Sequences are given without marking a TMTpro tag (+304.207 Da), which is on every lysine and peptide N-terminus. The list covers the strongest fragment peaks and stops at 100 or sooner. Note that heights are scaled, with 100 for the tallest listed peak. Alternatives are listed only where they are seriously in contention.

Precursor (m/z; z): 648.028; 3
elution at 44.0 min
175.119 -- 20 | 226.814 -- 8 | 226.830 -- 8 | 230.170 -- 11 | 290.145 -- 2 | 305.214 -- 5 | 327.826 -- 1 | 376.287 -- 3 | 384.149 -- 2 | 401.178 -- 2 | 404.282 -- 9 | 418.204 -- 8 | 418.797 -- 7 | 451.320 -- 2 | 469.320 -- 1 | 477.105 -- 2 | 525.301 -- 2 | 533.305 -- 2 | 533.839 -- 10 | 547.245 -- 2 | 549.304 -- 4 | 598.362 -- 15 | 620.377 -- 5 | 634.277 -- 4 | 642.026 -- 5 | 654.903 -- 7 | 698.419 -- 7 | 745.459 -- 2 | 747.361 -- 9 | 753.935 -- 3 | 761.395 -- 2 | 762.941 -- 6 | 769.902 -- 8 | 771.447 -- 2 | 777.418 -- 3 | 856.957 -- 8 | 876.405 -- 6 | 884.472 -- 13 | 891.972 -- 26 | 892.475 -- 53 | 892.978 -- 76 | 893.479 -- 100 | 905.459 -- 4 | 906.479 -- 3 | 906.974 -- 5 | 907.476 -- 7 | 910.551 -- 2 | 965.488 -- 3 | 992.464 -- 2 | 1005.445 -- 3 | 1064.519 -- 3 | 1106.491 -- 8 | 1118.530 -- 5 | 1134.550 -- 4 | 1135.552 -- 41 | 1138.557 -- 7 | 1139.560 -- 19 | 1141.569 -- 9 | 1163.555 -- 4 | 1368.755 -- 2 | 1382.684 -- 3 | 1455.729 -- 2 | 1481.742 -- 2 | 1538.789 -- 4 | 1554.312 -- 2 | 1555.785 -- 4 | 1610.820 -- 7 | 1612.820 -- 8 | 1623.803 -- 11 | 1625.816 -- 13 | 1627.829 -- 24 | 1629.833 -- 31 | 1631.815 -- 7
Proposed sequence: VKTEELSEQDR
Conf.: 99%
Modified residues: only the fixed ones | Molecular formula: C70[13C]14H142N18[15N]4O29 | Calculated monoisotopic mass: 1941.0664 Da | Explained intensity: 22% | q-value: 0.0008 | Protein: Lysine--tRNA ligase (lysS, Q6MKP9) | Residues: 102-112 | Cleavage: one end was not made by the enzyme | Residues whose order the peaks leave open: none
Fragment annotation: y1+ +R = 175.12, y2+ +D = 290.15, y3+ +Q = 418.20, y4+ +E = 547.25, y5+ +S = 634.28, y6+ +L = 747.36, y7+ +E = 876.41, y8+ +E = 1005.45, y9+ +T = 1106.49, y10+ +K = 1538.79, y10++ = 769.90, b1+ +V = 404.28, b2++ +K = 418.80, b3++ +T = 469.32, b4++ +E = 533.84, b5++ +E = 598.36, b6++ +L = 654.90, b7++ +S = 698.42, b8++ +E = 762.94, y3-NH3+ = 401.18, y10-NH3++ = 761.40, b8-H2O++ = 753.94, a1+ = 376.29, p-H2O+++ = 642.03, cleaved tag = 305.21

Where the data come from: The proteins had been digested by trypsin. Instrument | Orbitrap Fusion Lumos.